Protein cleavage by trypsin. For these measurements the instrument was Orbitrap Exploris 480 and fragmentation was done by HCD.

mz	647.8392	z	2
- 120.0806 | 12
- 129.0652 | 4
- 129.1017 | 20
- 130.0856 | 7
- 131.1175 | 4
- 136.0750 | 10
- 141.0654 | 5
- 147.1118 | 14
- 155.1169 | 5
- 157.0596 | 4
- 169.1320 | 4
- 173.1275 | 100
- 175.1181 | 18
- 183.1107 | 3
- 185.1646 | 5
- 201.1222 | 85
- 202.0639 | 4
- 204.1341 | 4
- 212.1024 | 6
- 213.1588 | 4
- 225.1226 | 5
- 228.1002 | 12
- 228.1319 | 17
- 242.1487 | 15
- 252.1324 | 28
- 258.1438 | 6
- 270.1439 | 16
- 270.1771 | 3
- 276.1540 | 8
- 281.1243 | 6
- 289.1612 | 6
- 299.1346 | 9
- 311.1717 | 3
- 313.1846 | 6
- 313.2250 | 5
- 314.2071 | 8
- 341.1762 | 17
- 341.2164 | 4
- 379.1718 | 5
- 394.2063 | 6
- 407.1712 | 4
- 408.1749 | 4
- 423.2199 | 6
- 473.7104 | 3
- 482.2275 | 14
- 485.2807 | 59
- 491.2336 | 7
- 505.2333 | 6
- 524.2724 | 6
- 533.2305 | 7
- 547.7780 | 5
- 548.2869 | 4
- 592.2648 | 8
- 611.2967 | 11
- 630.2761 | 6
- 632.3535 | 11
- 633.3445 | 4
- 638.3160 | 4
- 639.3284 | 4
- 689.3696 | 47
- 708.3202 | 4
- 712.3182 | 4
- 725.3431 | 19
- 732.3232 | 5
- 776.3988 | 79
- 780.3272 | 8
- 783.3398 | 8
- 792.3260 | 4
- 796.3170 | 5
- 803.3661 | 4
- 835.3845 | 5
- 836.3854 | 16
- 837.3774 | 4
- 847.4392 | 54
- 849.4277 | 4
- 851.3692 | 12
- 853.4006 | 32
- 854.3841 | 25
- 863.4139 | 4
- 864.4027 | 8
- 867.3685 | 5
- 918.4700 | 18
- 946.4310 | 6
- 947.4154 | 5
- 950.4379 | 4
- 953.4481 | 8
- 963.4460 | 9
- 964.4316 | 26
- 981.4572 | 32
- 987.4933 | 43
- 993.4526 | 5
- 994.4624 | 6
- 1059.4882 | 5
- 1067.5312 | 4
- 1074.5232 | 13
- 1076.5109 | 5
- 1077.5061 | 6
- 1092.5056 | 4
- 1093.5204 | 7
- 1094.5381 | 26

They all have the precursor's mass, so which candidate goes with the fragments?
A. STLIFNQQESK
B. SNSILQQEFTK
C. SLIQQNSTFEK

SLIQQNSTFEK, choice C.

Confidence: 90%
Peak identities:
147.1118 y1
276.1540 y2
423.2199 y3
524.2724 y4
611.2967 y5
725.3431 y6
853.4006 y7
981.4572 y8
491.2336 y8²⁺
1094.5381 y9
547.7780 y9²⁺
201.1222 b2
314.2071 b3
129.1017 y1-H2O
130.0856 y1-NH3
258.1438 y2-H2O
708.3202 y6-NH3
835.3845 y7-H2O
963.4460 y8-H2O
964.4316 y8-NH3
482.2275 y8-H2O²⁺
1077.5061 y9-NH3
183.1107 b2-H2O
173.1275 a2
120.0806 imm. F